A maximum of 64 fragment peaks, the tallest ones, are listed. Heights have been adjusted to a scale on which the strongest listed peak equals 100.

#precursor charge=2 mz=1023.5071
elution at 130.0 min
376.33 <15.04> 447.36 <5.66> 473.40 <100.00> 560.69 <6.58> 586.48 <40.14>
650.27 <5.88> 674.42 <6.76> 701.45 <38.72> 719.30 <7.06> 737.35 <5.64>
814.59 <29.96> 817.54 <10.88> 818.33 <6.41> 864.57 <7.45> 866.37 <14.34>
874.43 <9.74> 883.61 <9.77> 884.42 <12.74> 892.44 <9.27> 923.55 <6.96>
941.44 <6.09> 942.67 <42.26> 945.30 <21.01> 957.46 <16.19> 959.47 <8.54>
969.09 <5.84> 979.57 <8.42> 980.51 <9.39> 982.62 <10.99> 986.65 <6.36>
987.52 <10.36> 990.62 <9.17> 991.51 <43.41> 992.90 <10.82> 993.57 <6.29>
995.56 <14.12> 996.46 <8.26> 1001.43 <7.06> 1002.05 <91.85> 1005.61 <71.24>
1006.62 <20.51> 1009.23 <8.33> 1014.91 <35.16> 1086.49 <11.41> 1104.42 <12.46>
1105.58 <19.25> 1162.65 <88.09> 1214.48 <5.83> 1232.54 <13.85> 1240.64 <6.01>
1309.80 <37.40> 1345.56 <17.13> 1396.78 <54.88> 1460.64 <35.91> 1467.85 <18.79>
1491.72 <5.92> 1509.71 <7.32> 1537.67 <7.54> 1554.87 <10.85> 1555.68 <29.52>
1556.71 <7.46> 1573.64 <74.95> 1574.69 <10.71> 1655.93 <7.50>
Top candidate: M(ox)QDTSASFGYQLDLPK(tmt) 99%
Theoretical neutral mass: 2044.9978 Da | Precursor error: +0.9 ppm | Matched intensity: 61% | Cleavages seen: 13 of 15 | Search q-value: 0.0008 | Protein match: Mitochondrial import receptor subunit TOM40 homolog (Tomm40, Q9QYA2) | Location: 294-309 | Observed mass: 2045.000 Da | Stretches of unproven order: M1-D3
Matched peaks:
y1: 376.33
y2: 473.40
y3: 586.48
b6: 650.27
y4: 701.45
b7-H2O: 719.30
b7: 737.35
y5: 814.59
b8-H2O: 866.37
b8: 884.42
b9: 941.44
y6: 942.67
p-H2O^2: 1014.91
b10-H2O: 1086.49
b10: 1104.42
y7: 1105.58
y8: 1162.65
b11-H2O: 1214.48
b11: 1232.54
y9: 1309.80
b12: 1345.56
y10: 1396.78
b13: 1460.64
y11: 1467.85
y12: 1554.87
b14-H2O: 1555.68
b14: 1573.64
b14+i: 1574.69
y13: 1655.93

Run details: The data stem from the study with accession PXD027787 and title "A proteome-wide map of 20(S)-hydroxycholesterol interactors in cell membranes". Sample organism: Mus musculus. The protein sample was treated with trypsin for digestion. MS2 fragmentation method: CID. Fragment masses are of low resolution, good to about 0.5 m/z.